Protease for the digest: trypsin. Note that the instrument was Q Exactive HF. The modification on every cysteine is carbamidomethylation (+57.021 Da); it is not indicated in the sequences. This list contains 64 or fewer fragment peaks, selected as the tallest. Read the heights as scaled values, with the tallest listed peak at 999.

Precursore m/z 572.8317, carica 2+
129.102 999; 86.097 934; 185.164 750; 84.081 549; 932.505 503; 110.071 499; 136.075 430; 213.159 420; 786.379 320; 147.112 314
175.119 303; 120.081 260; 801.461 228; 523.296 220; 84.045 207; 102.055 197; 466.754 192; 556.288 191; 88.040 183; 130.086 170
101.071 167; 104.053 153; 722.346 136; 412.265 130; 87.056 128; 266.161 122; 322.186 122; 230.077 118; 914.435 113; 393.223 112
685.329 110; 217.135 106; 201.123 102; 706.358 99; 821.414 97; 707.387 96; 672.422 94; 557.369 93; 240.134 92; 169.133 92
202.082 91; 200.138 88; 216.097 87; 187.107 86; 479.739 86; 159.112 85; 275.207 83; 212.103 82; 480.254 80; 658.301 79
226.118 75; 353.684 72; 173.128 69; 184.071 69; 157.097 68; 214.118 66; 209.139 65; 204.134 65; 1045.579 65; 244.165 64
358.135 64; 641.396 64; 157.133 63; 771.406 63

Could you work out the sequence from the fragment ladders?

Neutral precursor mass: 1143.649 Da, from m/z 572.8317 at charge 2+.

From the C-terminus, the y series, with water plus one proton (19.018) as its origin:
y1 147.112: +128.094 = K
y2 275.207: +128.095 = K
y3 412.265: +137.058 = H
y5 672.422: +260.157 = a gap consistent with F + L/I
y6 801.461: +129.039 = E
y7 932.505: +131.044 = M
y8 1045.579: +113.074 = L/I
From the last y ion to the whole peptide (MH+): 99.08 = V

What the steps support is VLME[gap 260.157]HKK; they leave the rest open. Leu and Ile weigh the same, so both are written L.

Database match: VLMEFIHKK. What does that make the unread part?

260.157 Da is FI, whose residues add up to 260.152.
The whole peptide comes to 1143.647 Da, against 1143.649 measured.

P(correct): 99%
Peak identities: y1 +K (147.112) | y2 +K (275.207) | y3 +H (412.265) | y5 +FI (672.422) | y6 +E (801.461) | y7 +M (932.505) | y7++ (466.754) | y8 +L (1045.579) | y8++ (523.296) | b2 +VL (213.159) | y1-H2O (129.102) | y1-NH3 (130.086) | a2 (185.164) | int(HK) (266.161) | imm. E-H2O (84.045) | imm. K-NH3 (84.081) | imm. L/I (86.097) | imm. E (102.055) | imm. M (104.053) | imm. H (110.071) | imm. F (120.081)
Looks chimeric with: NDQTEYFAR [z=2] - y1 (175.119) | b2 (230.077) | b3 (358.135) | y3 (393.223) | y4 (556.288) | y5 (685.329) | y6 (786.379) | y7 (914.435)